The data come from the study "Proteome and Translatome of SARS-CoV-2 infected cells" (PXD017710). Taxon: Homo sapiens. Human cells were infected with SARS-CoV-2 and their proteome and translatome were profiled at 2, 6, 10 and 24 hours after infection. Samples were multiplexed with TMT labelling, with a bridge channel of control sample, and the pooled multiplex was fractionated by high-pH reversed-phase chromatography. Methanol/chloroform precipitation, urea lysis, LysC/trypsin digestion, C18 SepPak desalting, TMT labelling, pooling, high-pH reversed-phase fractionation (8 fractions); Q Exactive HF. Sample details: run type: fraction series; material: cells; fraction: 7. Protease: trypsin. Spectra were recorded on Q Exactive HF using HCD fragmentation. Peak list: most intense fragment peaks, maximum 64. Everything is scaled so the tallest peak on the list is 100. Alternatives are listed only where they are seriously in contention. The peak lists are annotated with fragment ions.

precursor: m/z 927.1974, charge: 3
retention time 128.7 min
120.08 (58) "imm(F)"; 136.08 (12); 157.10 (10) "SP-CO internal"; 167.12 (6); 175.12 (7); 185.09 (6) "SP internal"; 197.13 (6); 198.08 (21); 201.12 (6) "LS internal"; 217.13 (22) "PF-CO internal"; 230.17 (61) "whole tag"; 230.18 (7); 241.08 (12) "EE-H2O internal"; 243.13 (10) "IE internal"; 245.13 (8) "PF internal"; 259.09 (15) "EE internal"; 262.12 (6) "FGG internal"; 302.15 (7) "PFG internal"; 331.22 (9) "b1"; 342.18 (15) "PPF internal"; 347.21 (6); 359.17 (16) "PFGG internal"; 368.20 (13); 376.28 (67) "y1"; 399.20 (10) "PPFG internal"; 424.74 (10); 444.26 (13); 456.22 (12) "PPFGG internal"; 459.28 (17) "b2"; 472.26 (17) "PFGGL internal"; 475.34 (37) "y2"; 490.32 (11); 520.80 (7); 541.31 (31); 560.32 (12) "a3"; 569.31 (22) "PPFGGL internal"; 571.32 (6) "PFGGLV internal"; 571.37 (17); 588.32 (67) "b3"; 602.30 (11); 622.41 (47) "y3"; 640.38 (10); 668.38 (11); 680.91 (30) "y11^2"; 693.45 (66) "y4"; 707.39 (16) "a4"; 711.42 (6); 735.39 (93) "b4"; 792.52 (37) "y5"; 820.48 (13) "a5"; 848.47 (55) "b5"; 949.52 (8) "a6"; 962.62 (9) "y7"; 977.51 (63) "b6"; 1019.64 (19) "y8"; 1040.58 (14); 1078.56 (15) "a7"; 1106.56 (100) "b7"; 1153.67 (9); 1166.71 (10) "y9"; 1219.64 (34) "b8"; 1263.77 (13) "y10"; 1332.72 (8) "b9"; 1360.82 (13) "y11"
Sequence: [TMT6plex]-TQEFIEELLSPPFGGLVAFVK[TMT6plex]
Estimated confidence: 99%
Alternative assignments: -
Theoretical neutral mass: 2778.5613 Da; Share of listed intensity explained: 84%; Backbone bonds with an ion: 19 of 20; Neutral mass: 2778.570 Da